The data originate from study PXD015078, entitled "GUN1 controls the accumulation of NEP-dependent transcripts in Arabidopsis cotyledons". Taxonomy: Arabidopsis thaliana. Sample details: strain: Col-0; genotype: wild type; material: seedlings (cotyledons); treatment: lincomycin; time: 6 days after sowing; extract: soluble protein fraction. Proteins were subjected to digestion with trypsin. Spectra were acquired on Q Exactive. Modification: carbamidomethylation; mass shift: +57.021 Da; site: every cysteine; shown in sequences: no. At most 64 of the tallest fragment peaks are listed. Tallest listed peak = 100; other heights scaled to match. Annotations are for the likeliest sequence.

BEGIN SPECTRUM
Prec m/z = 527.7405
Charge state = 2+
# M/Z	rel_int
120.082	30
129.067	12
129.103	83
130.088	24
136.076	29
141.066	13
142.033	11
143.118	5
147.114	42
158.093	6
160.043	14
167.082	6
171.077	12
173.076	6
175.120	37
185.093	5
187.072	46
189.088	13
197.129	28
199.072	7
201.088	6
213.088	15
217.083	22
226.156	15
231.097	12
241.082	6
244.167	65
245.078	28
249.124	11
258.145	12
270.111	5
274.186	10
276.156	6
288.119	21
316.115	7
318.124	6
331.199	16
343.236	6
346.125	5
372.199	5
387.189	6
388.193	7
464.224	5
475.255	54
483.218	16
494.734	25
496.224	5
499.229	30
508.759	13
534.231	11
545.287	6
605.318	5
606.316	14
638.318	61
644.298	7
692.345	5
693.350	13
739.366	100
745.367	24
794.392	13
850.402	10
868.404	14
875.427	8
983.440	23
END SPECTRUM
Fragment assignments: 147.114 y1, 244.167 y2, 331.199 y3, 475.255 y5, 638.318 y6, 739.366 y7, 868.404 y8, 983.440 y9, 187.072 b2, 316.115 b3, 129.103 y1-H2O, 130.088 y1-NH3, 226.156 y2-H2O, 850.402 y8-H2O, 483.218 y9-H2O^2+, 288.119 a3, 167.082 internal SP-H2O, 185.093 internal SP, 213.088 internal ET-H2O, 217.083 internal N[Deamidated]E-CO, 231.097 internal ET, 245.078 internal N[Deamidated]E, 346.125 internal N[Deamidated]ET, 136.076 immonium Y
Rank 1: AN[Deamidated]ETYGSSPK (prob. 0.99)
Monoisotopic mass: 1053.4615 Da | Mass error: +4.7 ppm | Cleavages seen: 8 of 9 | Precursor neutral mass: 1053.466 Da | Order not shown by the fragments: G6-S7